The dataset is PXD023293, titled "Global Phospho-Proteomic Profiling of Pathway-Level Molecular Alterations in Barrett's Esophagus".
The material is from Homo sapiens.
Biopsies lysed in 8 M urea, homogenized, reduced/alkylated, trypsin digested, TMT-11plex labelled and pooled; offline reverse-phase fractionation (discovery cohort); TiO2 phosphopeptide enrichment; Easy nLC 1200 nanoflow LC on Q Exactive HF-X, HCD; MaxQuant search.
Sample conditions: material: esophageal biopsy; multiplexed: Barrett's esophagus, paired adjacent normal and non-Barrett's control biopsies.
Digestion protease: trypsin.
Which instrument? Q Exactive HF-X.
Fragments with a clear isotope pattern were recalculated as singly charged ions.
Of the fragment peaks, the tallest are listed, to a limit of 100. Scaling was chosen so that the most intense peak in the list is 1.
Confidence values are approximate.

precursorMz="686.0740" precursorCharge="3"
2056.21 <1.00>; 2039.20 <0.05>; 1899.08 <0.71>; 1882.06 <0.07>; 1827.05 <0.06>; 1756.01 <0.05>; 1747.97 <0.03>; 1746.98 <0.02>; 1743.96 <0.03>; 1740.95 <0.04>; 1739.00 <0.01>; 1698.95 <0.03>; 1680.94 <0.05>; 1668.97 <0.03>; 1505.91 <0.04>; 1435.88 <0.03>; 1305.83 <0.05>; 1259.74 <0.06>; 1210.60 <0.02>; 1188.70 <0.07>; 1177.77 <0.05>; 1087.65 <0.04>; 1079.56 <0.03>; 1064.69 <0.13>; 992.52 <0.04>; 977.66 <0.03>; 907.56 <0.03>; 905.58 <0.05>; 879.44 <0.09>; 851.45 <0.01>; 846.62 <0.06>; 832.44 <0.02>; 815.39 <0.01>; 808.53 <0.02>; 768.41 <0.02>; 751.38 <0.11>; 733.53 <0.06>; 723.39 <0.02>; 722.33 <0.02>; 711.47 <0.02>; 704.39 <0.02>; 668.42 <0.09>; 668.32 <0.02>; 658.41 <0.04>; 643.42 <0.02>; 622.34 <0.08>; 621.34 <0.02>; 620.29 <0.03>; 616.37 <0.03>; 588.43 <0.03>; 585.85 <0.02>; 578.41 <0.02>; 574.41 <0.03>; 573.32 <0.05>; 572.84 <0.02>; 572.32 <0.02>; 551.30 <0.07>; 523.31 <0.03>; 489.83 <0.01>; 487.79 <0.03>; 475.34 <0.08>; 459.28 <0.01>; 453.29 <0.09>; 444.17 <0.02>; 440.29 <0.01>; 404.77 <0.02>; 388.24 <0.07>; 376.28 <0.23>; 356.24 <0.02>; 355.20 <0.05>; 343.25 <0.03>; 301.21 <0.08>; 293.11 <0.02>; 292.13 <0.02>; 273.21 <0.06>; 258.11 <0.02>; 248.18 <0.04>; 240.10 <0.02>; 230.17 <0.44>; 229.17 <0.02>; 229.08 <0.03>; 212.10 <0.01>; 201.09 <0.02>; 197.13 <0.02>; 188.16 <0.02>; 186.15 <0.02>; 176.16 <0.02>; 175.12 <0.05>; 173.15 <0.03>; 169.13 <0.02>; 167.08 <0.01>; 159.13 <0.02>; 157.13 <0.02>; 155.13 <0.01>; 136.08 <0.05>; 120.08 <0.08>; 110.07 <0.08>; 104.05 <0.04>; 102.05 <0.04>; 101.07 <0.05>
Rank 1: (tmt)-ASYAEQLSMLK(tmt)K(tmt) [0.99]
Calculated monoisotopic mass: 2055.2007 Da; Precursor mass error: -0.2 ppm; Intensity explained: 52%; Backbone bonds with an ion: 11 of 11; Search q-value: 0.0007; Source protein: Nuclear mitotic apparatus protein 1 (NUMA1, Q14980); Measured neutral mass: 2055.200 Da; Order not fixed by the main ion series: none
Interpreted peaks: Imm-Q 101.07 | Imm-E 102.05 | Imm-M 104.05 | Imm-Y 136.08 | tag ion 230.17 | a1 273.21 | b1 301.21 | y1 376.28 | b2 388.24 | a3 523.31 | b3 551.30 | b4 622.34 | a5 723.39 | y2 733.53 | b5 751.38 | y3 846.62 | a6 851.45 | b6 879.44 | y4 977.66 | b7 992.52 | y5 1064.69 | b8 1079.56 | y6 1177.77 | b9 1210.60 | y7 1305.83 | y9 1505.91 | y10 1668.97 | b11 1680.94 | y11-NH3 1739.00 | y11 1756.01 | parent 2056.21